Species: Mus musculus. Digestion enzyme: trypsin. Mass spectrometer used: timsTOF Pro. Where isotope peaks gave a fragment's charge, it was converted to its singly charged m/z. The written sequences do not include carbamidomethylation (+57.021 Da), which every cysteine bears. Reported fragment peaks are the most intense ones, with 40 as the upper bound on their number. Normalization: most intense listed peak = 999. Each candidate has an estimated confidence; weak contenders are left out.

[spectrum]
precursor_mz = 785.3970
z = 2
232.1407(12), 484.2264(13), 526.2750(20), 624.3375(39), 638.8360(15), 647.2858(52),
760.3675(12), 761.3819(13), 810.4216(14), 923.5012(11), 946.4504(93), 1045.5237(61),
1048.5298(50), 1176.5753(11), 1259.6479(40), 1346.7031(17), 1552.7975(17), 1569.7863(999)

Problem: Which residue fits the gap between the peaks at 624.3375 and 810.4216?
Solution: The match is tryptophan (W): gap 186.0841, residue mass 186.0793.

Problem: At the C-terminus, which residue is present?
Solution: Arginine (R)

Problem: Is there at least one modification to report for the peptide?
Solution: Yes, it has hydroxyisobutyrylation on K3.

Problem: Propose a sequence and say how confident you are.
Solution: YFK(hib)VWLYHDGR
ID confidence: fairly high

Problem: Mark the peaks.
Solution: 232.1407 y_2 | 484.2264 y_4 | 647.2858 y_5 | 760.3675 y_6 | 946.4504 y_7 | 1045.5237 y_8 | 1259.6479 y_9 | 624.3375 b_4 | 810.4216 b_5 | 923.5012 b_6 | 1569.7863 precursor

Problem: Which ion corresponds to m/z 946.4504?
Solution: Peak at m/z 946.4504, assigned y_7: the last 7 residues (WLYHDGR), charge 1+.